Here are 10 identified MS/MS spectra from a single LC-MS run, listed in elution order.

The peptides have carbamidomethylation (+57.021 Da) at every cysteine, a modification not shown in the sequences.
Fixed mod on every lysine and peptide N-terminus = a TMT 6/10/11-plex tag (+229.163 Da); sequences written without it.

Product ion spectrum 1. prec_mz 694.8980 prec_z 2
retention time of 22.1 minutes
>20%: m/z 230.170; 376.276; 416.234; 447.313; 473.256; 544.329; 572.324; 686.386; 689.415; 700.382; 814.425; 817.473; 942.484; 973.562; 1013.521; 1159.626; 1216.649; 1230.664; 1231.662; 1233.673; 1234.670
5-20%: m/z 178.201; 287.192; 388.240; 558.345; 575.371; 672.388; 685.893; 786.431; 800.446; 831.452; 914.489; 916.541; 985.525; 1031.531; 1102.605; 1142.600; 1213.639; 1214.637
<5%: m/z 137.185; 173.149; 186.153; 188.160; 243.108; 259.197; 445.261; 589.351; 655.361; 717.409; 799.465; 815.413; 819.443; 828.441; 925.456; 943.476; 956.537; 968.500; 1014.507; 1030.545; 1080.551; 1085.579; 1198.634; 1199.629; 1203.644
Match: GEGVQNQAK [99%]
Bond coverage: 8 of 8 | Species: Mus musculus
What each peak is:
ion	m/z
whole tag	230.17
QN internal	243.11
a1	259.20
b1	287.19
y1	376.28
a2	388.24
b2	416.23
a3	445.26
y2	447.31
b3	473.26
a4	544.33
y3-NH3	558.35
b4	572.32
y3	575.37
y4-NH3	672.39
precursor-H2O++	685.89
precursor-NH3++	686.39
y4	689.42
b5	700.38
a6	786.43
y5-NH3	800.45
b6	814.43
y5	817.47
a7	914.49
y6	916.54
b7-NH3	925.46
b7	942.48
y7-NH3	956.54
y7	973.56
a8	985.53
b8	1013.52
y8-NH3	1085.58
y8	1102.61

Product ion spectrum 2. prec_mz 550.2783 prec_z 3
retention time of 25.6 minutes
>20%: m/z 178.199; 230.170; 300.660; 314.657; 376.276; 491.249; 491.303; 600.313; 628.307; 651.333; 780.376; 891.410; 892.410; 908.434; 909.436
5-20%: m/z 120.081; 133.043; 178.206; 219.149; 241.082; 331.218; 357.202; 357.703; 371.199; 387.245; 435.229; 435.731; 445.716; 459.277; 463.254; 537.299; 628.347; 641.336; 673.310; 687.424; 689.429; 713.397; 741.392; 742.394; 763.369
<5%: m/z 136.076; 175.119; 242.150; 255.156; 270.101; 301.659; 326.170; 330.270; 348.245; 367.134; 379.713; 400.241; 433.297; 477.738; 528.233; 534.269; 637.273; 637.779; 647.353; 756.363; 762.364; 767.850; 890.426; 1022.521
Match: TCHIQECDK [99%]
Bond coverage: 8 of 8 | Species: Mus musculus
What each peak is:
ion	m/z
imm. C(cam)	133.04
whole tag	230.17
IQ internal	242.15
b3++	314.66
y3++	326.17
b1	331.22
b4++	371.20
y1	376.28
b5++	435.23
b5++ 13C	435.73
y5-H2O++	445.72
a2	463.25
b2	491.25
y2	491.30
a3	600.31
b3	628.31
b8++	637.27
b8++ 13C	637.78
y3	651.33
a4	713.40
b4	741.39
y4-H2O	762.36
y4	780.38
y5-H2O	890.43
y5-NH3	891.41
y5-NH3 13C	892.41
y5	908.43
y5 13C	909.44

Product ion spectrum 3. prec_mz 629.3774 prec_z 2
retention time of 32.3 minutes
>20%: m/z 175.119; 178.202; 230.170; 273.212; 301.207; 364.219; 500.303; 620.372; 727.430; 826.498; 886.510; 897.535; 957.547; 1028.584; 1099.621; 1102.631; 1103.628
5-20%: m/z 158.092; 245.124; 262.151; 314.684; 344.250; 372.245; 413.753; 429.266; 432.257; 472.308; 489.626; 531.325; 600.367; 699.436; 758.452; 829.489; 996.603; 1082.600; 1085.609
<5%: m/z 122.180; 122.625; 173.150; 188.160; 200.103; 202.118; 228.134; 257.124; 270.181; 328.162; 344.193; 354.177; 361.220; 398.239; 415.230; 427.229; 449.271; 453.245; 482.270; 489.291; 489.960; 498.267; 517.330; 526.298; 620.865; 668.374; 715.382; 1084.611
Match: AAGAQVVAVSR [99%]
Bond coverage: 9 of 10 | Species: Mus musculus
What each peak is:
ion	m/z
y1-NH3	158.09
y1	175.12
AQ internal	200.10
QV internal	228.13
whole tag	230.17
y2-NH3	245.12
GAQ internal	257.12
y2	262.15
VVA internal	270.18
a1	273.21
b1	301.21
AGAQ internal	328.16
y3-NH3	344.19
a2	344.25
y3	361.22
b2	372.25
AQVV internal	398.24
y4-NH3	415.23
b3	429.27
y4	432.26
a4	472.31
b4	500.30
y5	531.33
precursor-H2O++	620.37
precursor-NH3++	620.87
a6	699.44
b6	727.43
y7	758.45
b7	826.50
y8	829.49
y9	886.51
b8	897.54
y10	957.55
b9	996.60

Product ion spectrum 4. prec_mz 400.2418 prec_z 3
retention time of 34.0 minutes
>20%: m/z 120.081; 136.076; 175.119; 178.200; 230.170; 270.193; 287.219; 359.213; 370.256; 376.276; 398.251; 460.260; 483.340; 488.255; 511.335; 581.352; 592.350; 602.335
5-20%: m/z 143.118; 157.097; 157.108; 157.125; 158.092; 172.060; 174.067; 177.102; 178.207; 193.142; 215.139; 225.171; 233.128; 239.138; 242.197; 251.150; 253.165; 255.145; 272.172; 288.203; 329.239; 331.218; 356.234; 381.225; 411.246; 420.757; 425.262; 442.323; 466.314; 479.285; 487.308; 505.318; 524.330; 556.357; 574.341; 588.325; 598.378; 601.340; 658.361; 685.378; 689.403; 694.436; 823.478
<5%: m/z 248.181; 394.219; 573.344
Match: EELGLRPR [99%]
Bond coverage: 6 of 7 | Species: Mus musculus
What each peak is:
ion	m/z
y1-H2O	157.11
y1-NH3	158.09
y1	175.12
whole tag	230.17
y2-NH3	255.15
y2	272.17
a1	331.22
y6++	356.23
b1	359.21
y3-NH3	411.25
y7++	420.76
a2	460.26
b2	488.26
y4-NH3	524.33
a3	573.34
y5-NH3	581.35
y5	598.38
b3	601.34
b4	658.36
y6-NH3	694.44
y7-NH3	823.48

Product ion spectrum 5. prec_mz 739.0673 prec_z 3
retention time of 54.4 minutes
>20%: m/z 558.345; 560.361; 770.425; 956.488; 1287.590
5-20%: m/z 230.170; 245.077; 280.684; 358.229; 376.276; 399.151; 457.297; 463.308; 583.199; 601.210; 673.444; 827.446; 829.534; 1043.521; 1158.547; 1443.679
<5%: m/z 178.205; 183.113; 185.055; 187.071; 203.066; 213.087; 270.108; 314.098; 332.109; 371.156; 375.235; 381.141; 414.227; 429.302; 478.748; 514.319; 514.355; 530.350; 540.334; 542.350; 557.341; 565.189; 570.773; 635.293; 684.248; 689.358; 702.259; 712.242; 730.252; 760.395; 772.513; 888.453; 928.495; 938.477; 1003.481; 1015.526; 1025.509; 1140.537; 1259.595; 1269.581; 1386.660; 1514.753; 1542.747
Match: QVTPDGESDEVGVIPSK [99%]
Bond coverage: 15 of 16 | Species: Mus musculus
What each peak is:
ion	m/z
SD-H2O internal	185.06
GE internal	187.07
SD internal	203.07
PD internal	213.09
whole tag	230.17
DE internal	245.08
PDG internal	270.11
y3++	280.68
ESD-H2O internal	314.10
ESD internal	332.11
b1	358.23
TPDG internal	371.16
y1	376.28
PDGE internal	399.15
a2	429.30
b2	457.30
y2	463.31
a3	530.35
b3-H2O	540.33
y3-H2O	542.35
b3	558.35
y3	560.36
PDGESD internal	601.21
y4	673.44
b5	770.43
y5	772.51
b6	827.45
y6	829.53
a7	928.50
b7-H2O	938.48
b7	956.49
a8	1015.53
b8-H2O	1025.51
b8	1043.52
b9-H2O	1140.54
b9	1158.55
a10	1259.60
b10-H2O	1269.58
b10	1287.59
b11	1386.66
b12	1443.68
a13	1514.75
b13	1542.75

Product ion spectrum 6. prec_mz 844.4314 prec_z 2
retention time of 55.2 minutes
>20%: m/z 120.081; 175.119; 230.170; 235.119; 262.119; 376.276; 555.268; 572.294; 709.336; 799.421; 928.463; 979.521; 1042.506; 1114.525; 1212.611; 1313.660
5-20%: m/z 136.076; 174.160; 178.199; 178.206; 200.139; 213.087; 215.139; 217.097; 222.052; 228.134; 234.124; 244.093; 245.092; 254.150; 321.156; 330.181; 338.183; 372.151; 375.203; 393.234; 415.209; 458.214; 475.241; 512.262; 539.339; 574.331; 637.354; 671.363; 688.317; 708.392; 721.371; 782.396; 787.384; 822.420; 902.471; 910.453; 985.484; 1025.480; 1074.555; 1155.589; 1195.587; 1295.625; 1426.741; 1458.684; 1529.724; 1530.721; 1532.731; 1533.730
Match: YSNDLYELQASR [99%]
Bond coverage: 6 of 11 | Species: Mus musculus
What each peak is:
ion	m/z
imm. Y	136.08
y1	175.12
whole tag	230.17
b1	393.23
y5	574.33
b4	709.34
b5	822.42
y8	979.52
b6	985.48
b7	1114.53
y11	1295.63

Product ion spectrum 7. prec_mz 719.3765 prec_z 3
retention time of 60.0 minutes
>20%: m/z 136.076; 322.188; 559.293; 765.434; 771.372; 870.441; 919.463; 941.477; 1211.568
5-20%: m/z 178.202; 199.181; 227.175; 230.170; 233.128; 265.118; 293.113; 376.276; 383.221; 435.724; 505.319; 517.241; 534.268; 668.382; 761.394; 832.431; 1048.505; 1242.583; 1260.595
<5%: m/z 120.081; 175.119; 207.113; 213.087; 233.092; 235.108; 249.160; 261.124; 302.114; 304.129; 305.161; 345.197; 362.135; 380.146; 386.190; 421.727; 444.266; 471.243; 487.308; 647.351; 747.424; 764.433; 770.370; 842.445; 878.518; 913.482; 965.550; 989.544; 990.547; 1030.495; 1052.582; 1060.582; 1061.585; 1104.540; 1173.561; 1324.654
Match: DVDPDVAYSSIPYEK [99%]
Bond coverage: 13 of 14 | Species: Mus musculus
What each peak is:
ion	m/z
imm. Y	136.08
AY-CO internal	207.11
DP internal	213.09
whole tag	230.17
PY-CO internal	233.13
AY internal	235.11
PY internal	261.12
YE-CO internal	265.12
YE internal	293.11
b1	345.20
y1	376.28
y4++	383.22
b2	444.27
y2-H2O	487.31
y2	505.32
b3	559.29
y3	668.38
y4-H2O	747.42
y4	765.43
b5	771.37
a6	842.45
b6	870.44
y5	878.52
a7	913.48
b7	941.48
y6	965.55
y7	1052.58
b8	1104.54
b9-H2O	1173.56
b10-H2O	1260.60

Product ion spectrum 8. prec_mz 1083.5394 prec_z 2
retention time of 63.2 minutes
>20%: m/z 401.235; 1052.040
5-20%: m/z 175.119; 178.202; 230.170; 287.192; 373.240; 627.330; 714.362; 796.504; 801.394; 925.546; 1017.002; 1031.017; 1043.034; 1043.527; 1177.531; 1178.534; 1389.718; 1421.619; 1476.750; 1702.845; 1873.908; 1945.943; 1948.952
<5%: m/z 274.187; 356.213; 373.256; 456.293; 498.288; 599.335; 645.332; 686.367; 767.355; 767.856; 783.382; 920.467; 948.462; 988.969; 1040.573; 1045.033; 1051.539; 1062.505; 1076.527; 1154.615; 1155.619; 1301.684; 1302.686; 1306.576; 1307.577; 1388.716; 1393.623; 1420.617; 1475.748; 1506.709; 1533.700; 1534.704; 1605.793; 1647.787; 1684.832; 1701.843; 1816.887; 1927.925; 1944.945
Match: GNPESSFNDENLLM(ox)VVR [99%]
Bond coverage: 15 of 16 | Species: Mus musculus
What each peak is:
ion	m/z
y1	175.12
whole tag	230.17
y2	274.19
b1	287.19
a2	373.24
y3	373.26
b2	401.24
y4-CH4SO	456.29
b3	498.29
a4	599.34
b4	627.33
a5	686.37
b5	714.36
b6-H2O	783.38
y7-CH4SO	796.50
b6	801.39
a7	920.47
y8-CH4SO	925.55
b7	948.46
y9-CH4SO	1040.57
precursor-CH4SO++	1051.54
b8	1062.51
y10-CH4SO	1154.62
y10-CH4SO 13C	1155.62
b9	1177.53
b9 13C	1178.53
y11-CH4SO	1301.68
y11-CH4SO 13C	1302.69
b10	1306.58
b10 13C	1307.58
y12-CH4SO	1388.72
y12-CH4SO 13C	1389.72
b11	1420.62
b11 13C	1421.62
y13-CH4SO	1475.75
b12	1533.70
y15-CH4SO	1701.84

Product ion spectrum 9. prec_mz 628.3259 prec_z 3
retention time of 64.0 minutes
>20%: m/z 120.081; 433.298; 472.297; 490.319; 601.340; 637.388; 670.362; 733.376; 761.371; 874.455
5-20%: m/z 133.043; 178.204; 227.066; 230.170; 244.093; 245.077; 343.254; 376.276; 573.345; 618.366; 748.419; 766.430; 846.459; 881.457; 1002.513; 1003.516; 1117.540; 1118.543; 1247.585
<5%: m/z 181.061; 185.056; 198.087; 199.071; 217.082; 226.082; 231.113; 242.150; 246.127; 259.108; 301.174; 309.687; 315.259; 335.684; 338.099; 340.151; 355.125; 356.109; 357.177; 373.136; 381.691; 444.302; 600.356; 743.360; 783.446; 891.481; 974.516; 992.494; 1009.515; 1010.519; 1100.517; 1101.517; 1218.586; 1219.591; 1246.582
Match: LEECIQDEFGGK [99%]
Bond coverage: 11 of 11 | Species: Mus musculus
What each peak is:
ion	m/z
imm. F	120.08
imm. C(cam)	133.04
DE-CO internal	217.08
DE-H2O internal	227.07
whole tag	230.17
IQ internal	242.15
QD internal	244.09
DE internal	245.08
a1	315.26
b1	343.25
QDE-H2O internal	355.13
IQD internal	357.18
QDE internal	373.14
y1	376.28
y2	433.30
a2	444.30
b2	472.30
y3	490.32
a3	573.35
b3	601.34
y4	637.39
a4	733.38
b4-H2O	743.36
y5-H2O	748.42
b4	761.37
y5	766.43
a5	846.46
b5	874.46
y6	881.46
a6	974.52
y7-NH3	992.49
b6	1002.51
b6 13C	1003.52
y7	1009.52
y7 13C	1010.52
b7-NH3	1100.52
b7-NH3 13C	1101.52
b7	1117.54
a8	1218.59
a8 13C	1219.59
b8	1246.58

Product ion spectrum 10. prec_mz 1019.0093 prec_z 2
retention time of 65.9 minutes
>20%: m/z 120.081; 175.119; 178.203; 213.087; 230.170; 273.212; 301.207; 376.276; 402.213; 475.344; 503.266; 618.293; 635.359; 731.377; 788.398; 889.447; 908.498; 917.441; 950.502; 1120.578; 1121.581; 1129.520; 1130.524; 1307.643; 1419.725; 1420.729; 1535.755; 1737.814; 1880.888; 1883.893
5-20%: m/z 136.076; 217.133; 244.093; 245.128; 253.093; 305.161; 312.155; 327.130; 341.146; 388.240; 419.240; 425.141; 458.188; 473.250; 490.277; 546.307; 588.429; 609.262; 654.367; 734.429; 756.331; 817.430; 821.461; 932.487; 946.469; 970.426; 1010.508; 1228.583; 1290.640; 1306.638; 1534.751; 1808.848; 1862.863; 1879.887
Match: ASDDLGEPDVFATAPFR [99%]
Bond coverage: 12 of 16
What each peak is:
ion	m/z
imm. F	120.08
y1	175.12
PD internal	213.09
PF-CO internal	217.13
whole tag	230.17
PF internal	245.13
a1	273.21
b1	301.21
y2-NH3	305.16
PDV internal	312.16
b2	388.24
y3-NH3	402.21
y3	419.24
y4-NH3	473.25
y4	490.28
b3	503.27
b4	618.29
b5	731.38
b6	788.40
a7	889.45
y8	908.50
b7	917.44
y10	1120.58
b9	1129.52
b9 13C	1130.52
b10	1228.58
y12	1306.64
y13	1419.73
y14	1534.75

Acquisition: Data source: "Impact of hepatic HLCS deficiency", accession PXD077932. Material from Mus musculus was analysed. Cleaved with trypsin. Data were collected with HCD fragmentation on Orbitrap Fusion Lumos.